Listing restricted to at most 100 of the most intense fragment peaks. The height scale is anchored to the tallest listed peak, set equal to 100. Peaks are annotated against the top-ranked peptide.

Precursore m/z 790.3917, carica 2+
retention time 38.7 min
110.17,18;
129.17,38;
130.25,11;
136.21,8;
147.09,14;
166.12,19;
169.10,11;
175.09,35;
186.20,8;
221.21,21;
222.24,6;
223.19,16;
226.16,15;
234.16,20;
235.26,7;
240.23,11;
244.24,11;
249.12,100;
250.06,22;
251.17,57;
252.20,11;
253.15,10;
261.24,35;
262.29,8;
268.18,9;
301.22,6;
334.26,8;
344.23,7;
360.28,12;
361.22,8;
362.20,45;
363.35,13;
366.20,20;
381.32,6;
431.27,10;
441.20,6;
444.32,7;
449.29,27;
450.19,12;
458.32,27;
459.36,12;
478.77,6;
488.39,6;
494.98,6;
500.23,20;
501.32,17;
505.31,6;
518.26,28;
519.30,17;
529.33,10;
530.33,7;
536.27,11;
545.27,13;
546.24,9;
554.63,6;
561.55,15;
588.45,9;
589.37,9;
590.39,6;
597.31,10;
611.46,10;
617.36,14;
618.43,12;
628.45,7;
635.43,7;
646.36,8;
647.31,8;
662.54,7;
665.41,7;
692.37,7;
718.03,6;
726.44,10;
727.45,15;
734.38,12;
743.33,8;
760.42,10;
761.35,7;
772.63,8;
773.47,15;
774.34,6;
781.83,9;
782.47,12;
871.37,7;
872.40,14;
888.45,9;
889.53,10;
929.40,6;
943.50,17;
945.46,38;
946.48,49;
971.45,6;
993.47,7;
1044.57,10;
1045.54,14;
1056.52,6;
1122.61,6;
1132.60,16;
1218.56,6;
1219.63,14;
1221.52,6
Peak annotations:
immonium H	110.17
y1-H2O	129.17
immonium Y	136.21
y1	147.09
a2	223.19
y2-NH3	244.24
b2	251.17
y2	261.24
y3	360.28
b3	366.20
y4-H2O	441.20
b4	529.33
y5	588.45
y10^2	665.41
b5	692.37
y7-NH3	871.37
y7	888.45
First choice: LHDYYK[+57.0215]DEVVNK
Confidence in the match: low, 50%
Could also be: LHDYYKD[+57.0215]EVVNK [very low, 25%]; LHDYYKDE[+57.0215]VVNK [very low, 10%]
Positional isomers that this scan does not fully resolve.
Precursor neutral mass: 1578.769 Da

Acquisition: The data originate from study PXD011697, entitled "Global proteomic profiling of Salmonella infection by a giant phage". Taxonomy: Salmonella phage SPN3US. Experimental condition: material: cells; medium: M9CA medium with glucose. Digestion of the proteins employed trypsin. Mass spectrometer used: Orbitrap Fusion Lumos. MS2 resolution: low (0.5 m/z tolerance).